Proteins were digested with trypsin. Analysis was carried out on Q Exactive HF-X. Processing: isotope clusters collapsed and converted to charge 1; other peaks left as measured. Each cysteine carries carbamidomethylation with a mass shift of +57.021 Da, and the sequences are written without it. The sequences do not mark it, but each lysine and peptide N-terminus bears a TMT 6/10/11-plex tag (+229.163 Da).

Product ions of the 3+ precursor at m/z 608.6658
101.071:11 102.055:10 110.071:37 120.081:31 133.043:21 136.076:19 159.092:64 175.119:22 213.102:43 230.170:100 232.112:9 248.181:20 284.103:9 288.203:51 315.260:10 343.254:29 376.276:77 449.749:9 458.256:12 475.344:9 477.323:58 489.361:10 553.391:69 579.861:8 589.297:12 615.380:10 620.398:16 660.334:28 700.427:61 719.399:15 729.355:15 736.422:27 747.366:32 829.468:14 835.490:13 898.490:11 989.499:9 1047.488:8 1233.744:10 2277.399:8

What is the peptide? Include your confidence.
1) LPLM[Oxidation]ECVQMTK 99%

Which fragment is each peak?
y1 376.276 | y2 477.323 | y4 736.422 | y5 835.490 | b1 343.254 | b3 553.391 | b4 700.427 | b5 829.468 | b6 989.499 | y4-NH3 719.399 | a1 315.260 | immonium Q 101.071 | immonium E 102.055 | immonium C(cam) 133.043 | intact tag 230.170

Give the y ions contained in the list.
y1, y2, y4 and y5.

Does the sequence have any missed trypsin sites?
Zero missed sites.

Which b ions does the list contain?
b1, b3, b4, b5 and b6.

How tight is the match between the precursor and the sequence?
Taking 608.6660 as the calculated m/z, the error equals -0.3 ppm.